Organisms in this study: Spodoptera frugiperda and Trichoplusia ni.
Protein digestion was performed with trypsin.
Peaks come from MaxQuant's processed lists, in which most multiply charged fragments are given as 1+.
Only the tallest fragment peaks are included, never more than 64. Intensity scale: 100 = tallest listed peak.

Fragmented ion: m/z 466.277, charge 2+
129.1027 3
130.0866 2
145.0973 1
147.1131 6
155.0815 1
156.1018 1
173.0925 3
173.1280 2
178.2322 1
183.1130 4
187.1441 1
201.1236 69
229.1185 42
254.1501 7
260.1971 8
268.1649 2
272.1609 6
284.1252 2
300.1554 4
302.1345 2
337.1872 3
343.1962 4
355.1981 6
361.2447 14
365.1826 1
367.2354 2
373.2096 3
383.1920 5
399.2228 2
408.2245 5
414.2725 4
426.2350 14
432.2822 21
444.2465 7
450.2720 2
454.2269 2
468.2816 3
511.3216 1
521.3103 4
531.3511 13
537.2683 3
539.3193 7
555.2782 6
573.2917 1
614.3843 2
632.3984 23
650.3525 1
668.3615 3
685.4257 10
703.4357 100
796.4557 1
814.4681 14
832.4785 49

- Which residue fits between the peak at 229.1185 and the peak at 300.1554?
  Spacing 71.0369 -> alanine (A), residue mass 71.0371.

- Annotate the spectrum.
  m/z 147.1131: y(1) +K
m/z 260.1971: y(2) +I
m/z 361.2447: y(3) +T
m/z 432.2822: y(4) +A
m/z 531.3511: y(5) +V
m/z 632.3984: y(6) +T
m/z 703.4357: y(7) +A
m/z 832.4785: y(8) +E
m/z 229.1185: b(2) +VE
m/z 300.1554: b(3) +A
m/z 129.1027: y(1)-18
m/z 130.0866: y(1)-17
m/z 414.2725: y(4)-18
m/z 614.3843: y(6)-18
m/z 685.4257: y(7)-18
m/z 814.4681: y(8)-18
m/z 383.1920: b(4)-18
m/z 201.1236: a(2)
m/z 272.1609: a(3)
m/z 145.0973: int AT-28
m/z 155.0815: int AT-18
m/z 173.0925: int AT
m/z 284.1252: int EAT-18
m/z 302.1345: int EAT
m/z 343.1962: int ATVA
m/z 373.2096: int TVAT

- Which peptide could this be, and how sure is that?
  VEATVATIK
Confidence: 99%